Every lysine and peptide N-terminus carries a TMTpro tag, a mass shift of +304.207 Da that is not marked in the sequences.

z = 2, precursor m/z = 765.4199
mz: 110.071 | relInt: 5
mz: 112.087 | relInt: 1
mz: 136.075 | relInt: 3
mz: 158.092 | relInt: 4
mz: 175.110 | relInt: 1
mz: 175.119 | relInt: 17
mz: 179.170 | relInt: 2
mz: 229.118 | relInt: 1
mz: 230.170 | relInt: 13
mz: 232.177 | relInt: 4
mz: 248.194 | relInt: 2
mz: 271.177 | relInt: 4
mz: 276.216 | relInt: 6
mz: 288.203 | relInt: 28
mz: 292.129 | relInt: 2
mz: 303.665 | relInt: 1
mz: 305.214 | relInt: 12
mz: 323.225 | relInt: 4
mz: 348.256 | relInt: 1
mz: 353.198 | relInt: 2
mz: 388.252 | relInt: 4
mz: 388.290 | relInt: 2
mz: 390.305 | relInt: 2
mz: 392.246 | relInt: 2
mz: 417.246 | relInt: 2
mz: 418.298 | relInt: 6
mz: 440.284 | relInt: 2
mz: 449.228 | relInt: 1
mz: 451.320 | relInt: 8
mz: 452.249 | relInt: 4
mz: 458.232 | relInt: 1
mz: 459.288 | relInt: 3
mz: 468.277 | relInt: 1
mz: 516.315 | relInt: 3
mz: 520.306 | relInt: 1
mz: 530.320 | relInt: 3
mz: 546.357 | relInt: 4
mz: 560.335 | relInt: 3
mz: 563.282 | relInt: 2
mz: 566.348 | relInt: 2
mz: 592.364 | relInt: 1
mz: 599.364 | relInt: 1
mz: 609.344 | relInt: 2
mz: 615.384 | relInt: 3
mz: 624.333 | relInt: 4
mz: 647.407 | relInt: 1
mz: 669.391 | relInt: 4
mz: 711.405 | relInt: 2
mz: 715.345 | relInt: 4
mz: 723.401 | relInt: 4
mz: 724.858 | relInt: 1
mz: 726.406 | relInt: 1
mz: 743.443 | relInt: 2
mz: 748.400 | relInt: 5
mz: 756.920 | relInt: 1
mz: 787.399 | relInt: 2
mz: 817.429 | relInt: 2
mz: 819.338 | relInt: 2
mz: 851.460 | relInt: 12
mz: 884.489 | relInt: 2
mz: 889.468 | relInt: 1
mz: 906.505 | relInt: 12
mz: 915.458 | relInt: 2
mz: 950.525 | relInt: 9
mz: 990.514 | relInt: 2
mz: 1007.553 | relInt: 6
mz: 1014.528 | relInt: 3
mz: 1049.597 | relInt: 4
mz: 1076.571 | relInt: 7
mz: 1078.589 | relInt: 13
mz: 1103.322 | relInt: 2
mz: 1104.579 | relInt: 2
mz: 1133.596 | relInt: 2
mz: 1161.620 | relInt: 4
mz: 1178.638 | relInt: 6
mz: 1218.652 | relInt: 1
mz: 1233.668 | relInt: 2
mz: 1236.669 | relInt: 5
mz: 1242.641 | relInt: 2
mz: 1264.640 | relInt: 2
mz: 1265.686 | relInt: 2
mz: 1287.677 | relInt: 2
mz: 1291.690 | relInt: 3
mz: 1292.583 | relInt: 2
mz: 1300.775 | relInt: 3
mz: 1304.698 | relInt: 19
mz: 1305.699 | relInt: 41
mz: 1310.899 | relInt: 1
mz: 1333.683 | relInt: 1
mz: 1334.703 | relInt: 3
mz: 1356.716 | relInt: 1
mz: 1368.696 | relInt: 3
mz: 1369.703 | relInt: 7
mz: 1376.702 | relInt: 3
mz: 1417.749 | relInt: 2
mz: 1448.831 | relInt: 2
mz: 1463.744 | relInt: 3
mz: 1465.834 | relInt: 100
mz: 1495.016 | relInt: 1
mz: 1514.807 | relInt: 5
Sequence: M[Oxidation]ATYQVVELR
Posterior probability: 99%
Elemental formula: C61[13C]7H113N15[15N]2O20S | Theoretical neutral mass: 1528.8244 Da | Mass error: +0.6 ppm | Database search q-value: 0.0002 | Precursor neutral mass: 1528.825 Da
Fragment assignments:
112.09: immonium R-NH3
136.08: immonium Y
158.09: y1-NH3
175.12: y1
271.18: y2-NH3
288.20: y2
305.21: cleaved tag
417.25: y3
452.25: b1
459.29: b2-CH4SO
516.32: y4
560.34: b3-CH4SO
615.38: y5
624.33: b3
723.40: b4-CH4SO
743.44: y6
787.40: b4
851.46: b5-CH4SO
906.51: y7
915.46: b5
950.53: b6-CH4SO
1007.55: y8
1014.53: b6
1049.60: b7-CH4SO
1078.59: y9
1178.64: b8-CH4SO
1242.64: b8

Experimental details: Taxon: Mus musculus. Proteins were digested with trypsin. The measurements were made on Orbitrap Fusion Lumos.